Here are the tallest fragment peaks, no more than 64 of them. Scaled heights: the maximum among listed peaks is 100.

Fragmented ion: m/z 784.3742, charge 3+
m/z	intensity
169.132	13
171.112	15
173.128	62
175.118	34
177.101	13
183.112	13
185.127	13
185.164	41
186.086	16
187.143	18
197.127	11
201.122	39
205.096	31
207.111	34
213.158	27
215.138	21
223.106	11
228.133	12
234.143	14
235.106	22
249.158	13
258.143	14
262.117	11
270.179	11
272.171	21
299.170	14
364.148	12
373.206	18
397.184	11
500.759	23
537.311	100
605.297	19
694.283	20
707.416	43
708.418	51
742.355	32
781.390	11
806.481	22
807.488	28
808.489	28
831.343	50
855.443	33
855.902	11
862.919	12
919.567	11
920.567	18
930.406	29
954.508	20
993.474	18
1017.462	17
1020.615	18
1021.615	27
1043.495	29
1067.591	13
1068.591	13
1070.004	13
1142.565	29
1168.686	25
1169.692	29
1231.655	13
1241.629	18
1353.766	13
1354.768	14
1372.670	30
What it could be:
#1 FGISDGDTSVMVVLVHSEDESK (confidence 90%)
Modified residues: none
Matched intensity: 19%
Explained peaks:
177.10 a2
205.10 b2
234.14 y2
694.28 y6
831.34 y7
930.41 y8
1017.46 y19^2
1043.50 y9
1142.57 y10
1241.63 y11
1372.67 y12
Looks chimeric with: VLGQFTLVGIPPAPR [z=2] - y1 175.12, b2 213.16, b3 270.18, y2 272.17, y5 537.31, y7 707.42, y8 806.48, y9 919.57, y10 1020.62

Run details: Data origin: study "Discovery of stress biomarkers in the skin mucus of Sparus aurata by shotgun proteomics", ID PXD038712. Derived from Sparus aurata. Sample details: material: skin mucus; treatment: hypoxia. Proteins were cut into peptides with trypsin. Note that the instrument was Q Exactive.